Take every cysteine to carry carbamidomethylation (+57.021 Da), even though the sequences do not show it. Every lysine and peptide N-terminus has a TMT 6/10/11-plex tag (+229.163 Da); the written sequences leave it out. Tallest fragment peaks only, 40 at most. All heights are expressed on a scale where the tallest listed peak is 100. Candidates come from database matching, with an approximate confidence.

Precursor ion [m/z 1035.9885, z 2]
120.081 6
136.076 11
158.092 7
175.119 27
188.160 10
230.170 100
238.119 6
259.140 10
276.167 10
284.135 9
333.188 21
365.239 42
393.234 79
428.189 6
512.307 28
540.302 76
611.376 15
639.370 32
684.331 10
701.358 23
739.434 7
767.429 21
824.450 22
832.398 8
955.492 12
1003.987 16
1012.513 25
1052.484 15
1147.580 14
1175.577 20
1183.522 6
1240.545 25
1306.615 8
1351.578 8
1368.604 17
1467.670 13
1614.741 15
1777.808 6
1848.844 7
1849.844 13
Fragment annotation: 175.119 = y1 +R, 276.167 = y2 +T, 393.234 = b1 +Y, 540.302 = b2 +F, 639.370 = b3 +V, 767.429 = b4 +Q, 824.450 = b5 +G, 955.492 = b6 +M, 1012.513 = b7 +G, 1175.577 = b8 +Y, 1306.615 = b9 +M, 158.092 = y1-NH3, 259.140 = y2-NH3, 701.358 = y7-CH4SO, 832.398 = y8-CH4SO, 1052.484 = y10-CH4SO, 1183.522 = y11-CH4SO, 1240.545 = y12-CH4SO, 1368.604 = y13-CH4SO, 1467.670 = y14-CH4SO, 1614.741 = y15-CH4SO, 1777.808 = b14-H2O, 365.239 = a1, 512.307 = a2, 611.376 = a3, 739.434 = a4, 1147.580 = a8, 1003.987 = precursor-CH4SO++, 120.081 = imm(F), 136.076 = imm(Y), 230.170 = tag ion
Candidate: YFVQGMGYMPSASM[+15.9949]TR
Estimated confidence: 0.85
Alternatives: YFVQGMGYM[+15.9949]PSASMTR [0.15]
Calculated monoisotopic mass: 2069.9576 Da
Error: +2.3 ppm
Intensity explained: 89%
Backbone bonds with an ion: 11 of 15
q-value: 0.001
From protein: Protein NDRG1 (NDRG1, Q92597)
Position in protein: 307-322
Order not shown by the fragments: P10-M14

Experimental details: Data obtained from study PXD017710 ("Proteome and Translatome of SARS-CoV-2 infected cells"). The biological material was derived from Homo sapiens. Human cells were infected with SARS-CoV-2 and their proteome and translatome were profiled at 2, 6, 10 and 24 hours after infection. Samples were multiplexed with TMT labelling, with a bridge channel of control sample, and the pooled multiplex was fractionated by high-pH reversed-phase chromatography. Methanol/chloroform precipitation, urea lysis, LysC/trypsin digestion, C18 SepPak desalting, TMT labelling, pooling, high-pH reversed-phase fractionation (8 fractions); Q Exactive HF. Recorded for this sample: run type: fraction series; material: cells; fraction: 7. Protease used: trypsin. Which instrument and fragmentation? Q Exactive HF and HCD.